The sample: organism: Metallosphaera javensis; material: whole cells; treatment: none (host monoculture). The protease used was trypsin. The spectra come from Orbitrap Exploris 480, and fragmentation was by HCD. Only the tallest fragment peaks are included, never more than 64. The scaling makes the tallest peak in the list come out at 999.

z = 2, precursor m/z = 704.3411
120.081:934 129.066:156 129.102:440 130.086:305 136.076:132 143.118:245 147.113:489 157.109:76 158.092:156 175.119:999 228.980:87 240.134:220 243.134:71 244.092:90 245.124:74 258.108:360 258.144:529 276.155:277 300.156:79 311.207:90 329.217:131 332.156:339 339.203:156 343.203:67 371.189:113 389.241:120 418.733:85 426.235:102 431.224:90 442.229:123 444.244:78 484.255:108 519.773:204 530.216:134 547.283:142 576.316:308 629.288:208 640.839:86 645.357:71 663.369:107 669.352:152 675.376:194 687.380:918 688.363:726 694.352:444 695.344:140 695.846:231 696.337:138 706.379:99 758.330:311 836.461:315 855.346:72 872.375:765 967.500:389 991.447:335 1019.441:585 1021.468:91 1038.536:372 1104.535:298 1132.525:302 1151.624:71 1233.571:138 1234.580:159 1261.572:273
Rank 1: RDEEVENFLEK
Chance of being right: 0.99
Formula: C60H94N16O23 | Monoisotopic mass: 1406.6678 Da | Error: -0.1 ppm | Bonds covered: 7 of 10 | Order not fixed by the main ion series: R1-E4
Fragment annotation: F immonium (120.081), y1-H2O (129.102), y1-NH3 (130.086), y1 (147.113), y2-H2O (258.144), y2 (276.155), y3 (389.241), y7-NH3^2+ (431.224), b4 (530.216), b5 (629.288), b6 (758.330), b7-NH3 (855.346), b7 (872.375), a8 (991.447), b8 (1019.441), a9 (1104.535), b9 (1132.525), y10-H2O (1233.571), y10-H2O isotope (1234.580), b10 (1261.572)